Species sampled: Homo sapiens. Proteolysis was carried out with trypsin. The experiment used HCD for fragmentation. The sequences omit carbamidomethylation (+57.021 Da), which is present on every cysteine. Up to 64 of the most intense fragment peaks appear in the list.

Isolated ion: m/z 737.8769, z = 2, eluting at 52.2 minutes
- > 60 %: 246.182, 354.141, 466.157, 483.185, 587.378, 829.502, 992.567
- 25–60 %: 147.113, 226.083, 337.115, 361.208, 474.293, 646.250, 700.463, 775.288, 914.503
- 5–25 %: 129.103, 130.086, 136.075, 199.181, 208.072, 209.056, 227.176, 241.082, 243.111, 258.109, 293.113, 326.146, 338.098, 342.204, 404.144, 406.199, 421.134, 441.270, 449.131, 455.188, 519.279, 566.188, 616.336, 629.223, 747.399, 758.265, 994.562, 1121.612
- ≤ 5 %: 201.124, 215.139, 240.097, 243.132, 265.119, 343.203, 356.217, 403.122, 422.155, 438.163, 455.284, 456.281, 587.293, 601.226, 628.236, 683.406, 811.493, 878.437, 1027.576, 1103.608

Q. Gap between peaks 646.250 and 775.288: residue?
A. It works out to 129.038, which fits glutamate (E) (residue mass 129.043).

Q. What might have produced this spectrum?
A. (pyro)-QNQEYEILLDVK (confidence 99%)

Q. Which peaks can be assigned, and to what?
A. {"147.11": "y1", "246.18": "y2", "361.21": "y3", "474.29": "y4", "587.38": "y5", "700.46": "y6", "829.50": "y7", "992.57": "y8", "1121.61": "y9", "226.08": "b2", "354.14": "b3", "483.19": "b4", "646.25": "b5", "775.29": "b6", "129.10": "y1-H2O", "130.09": "y1-NH3", "456.28": "y4-H2O", "811.49": "y7-H2O", "1103.61": "y9-H2O", "616.34": "y10-H2O++", "208.07": "b2-H2O", "209.06": "b2-NH3", "337.12": "b3-NH3", "466.16": "b4-NH3", "628.24": "b5-H2O", "629.22": "b5-NH3", "758.27": "b6-NH3", "326.15": "a3", "455.19": "a4", "199.18": "int IL-CO", "215.14": "int EI-CO", "227.18": "int IL", "240.10": "int QE-H2O", "243.11": "int NQ", "243.13": "int EI", "258.11": "int QE", "265.12": "int EY-CO", "293.11": "int EY", "342.20": "int LLD", "356.22": "int EIL", "404.14": "int EYE-H2O", "406.20": "int YEI", "422.16": "int EYE", "441.27": "int LLDV", "455.28": "int ILLD", "519.28": "int YEIL", "136.08": "Y immonium"}

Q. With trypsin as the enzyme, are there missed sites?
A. No missed sites.